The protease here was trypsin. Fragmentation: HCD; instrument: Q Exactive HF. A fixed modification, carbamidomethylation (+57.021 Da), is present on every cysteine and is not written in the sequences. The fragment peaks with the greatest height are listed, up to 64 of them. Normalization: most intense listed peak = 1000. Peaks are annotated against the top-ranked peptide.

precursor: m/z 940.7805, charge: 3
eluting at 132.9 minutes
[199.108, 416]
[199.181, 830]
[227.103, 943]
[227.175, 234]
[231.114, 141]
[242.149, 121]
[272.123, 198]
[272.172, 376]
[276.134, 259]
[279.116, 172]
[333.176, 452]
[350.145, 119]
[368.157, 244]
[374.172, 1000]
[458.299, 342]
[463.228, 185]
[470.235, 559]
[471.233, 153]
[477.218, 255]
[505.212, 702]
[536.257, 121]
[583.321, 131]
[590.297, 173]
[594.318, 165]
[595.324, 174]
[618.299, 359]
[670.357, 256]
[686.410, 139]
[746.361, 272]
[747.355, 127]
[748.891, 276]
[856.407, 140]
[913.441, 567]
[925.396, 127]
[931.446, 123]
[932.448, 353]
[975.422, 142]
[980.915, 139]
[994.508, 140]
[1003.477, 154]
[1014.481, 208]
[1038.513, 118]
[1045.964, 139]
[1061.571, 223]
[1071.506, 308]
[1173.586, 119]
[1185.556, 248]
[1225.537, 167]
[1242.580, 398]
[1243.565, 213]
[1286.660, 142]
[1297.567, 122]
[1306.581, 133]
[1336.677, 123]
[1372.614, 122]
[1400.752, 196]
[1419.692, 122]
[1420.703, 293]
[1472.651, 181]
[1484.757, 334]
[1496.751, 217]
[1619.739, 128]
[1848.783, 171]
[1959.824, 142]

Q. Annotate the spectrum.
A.
y3	333.176
y4	470.235
y5	583.321
y6	670.357
y8	856.407
y9	913.441
y10	1014.481
y11	1071.506
y11++	536.257
y12	1185.556
y13	1242.580
y15	1472.651
y16	1619.739
y19	1848.783
y25++	1297.567
b2	227.175
y13-NH3	1225.537
y20-NH3	1959.824
a2	199.181
internal-PEF	374.172
internal-PEFM	505.212
internal-PEFMI	618.299

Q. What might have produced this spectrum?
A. IIPEFMIQGGDFTEGNGTGGESIHGEK
Confidence in the match: 99%
Other candidates: none